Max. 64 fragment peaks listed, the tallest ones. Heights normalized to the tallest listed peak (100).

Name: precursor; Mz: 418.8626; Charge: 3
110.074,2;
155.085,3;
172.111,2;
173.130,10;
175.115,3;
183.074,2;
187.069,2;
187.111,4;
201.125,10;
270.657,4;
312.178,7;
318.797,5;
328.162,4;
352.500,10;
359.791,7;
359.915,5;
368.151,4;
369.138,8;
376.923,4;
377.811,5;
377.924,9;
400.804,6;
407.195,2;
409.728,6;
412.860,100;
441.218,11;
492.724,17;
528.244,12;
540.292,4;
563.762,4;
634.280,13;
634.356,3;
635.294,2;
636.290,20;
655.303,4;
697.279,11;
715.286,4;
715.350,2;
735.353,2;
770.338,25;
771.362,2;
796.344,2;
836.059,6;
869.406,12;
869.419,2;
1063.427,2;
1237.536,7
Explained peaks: Imm-H 110.074 | a2 172.111 | y1 175.115 | b2-NH3 183.074 | y2 312.178 | y5^2 328.162 | b4-H2O 368.151 | b4-NH3 369.138 | precursor-H2O^3 412.860 | y3 441.218 | y8^2 492.724 | y9^2 528.244 | y4 540.292 | y10^2 563.762 | b7-H2O 697.279 | b7 715.286 | y6 770.338 | b8-H2O 796.344 | y7 869.406 | b10-NH3 1063.427
Proposed sequence: QAADVDDVEHR
Assignment confidence: 99%
PTMs: none; Calculated mass: 1253.5636 Da; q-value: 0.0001; Taxon: Actinidia chinensis; Observed mass: 1253.566 Da

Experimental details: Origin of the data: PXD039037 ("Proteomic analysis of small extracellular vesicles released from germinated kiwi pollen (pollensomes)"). The analysed material came from Actinidia chinensis. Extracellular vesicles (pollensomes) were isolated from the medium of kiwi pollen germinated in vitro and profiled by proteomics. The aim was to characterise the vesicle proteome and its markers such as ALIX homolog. Sample details: material: extracellular vesicles from pollen; treatment: germinated pollen; medium: germination medium (10% sucrose, boric acid, calcium nitrate). Protein cleavage by trypsin. Spectrometer: TripleTOF 6600.